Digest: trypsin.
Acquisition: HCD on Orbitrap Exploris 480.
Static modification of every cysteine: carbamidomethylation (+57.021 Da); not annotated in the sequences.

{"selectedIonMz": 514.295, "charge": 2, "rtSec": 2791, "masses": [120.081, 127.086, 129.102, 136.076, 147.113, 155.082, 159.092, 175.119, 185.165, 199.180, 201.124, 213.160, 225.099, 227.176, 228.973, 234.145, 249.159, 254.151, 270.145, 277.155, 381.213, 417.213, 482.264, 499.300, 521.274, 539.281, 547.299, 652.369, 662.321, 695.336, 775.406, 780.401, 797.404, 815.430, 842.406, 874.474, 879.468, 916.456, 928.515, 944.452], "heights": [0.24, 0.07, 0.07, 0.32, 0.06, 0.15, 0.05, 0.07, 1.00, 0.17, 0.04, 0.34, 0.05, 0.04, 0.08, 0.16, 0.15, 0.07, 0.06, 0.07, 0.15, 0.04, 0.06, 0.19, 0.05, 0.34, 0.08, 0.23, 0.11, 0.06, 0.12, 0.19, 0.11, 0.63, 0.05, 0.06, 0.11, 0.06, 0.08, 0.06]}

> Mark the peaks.
y(1) at 147.113; y(2) at 234.145; y(3) at 381.213; y(4) at 482.264; y(5) at 539.281; y(5)++ at 270.145; y(6) at 652.369; y(7) at 815.430; y(8) at 928.515; b(2) at 213.160; y(1)-H2O at 129.102; y(5)-H2O at 521.274; a(2) at 185.165; IY-CO internal at 249.159; IY internal at 277.155; imm F at 120.081; imm Y at 136.076

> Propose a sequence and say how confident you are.
1. VIYLGTFSK (prob. 99%)
Likely interfering peptide: GPVIDWVSR (2+), giving b(2) at 155.082; y(1) at 175.119; b(3) at 254.151; y(4) at 547.299; y(6) at 775.406; y(7) at 874.474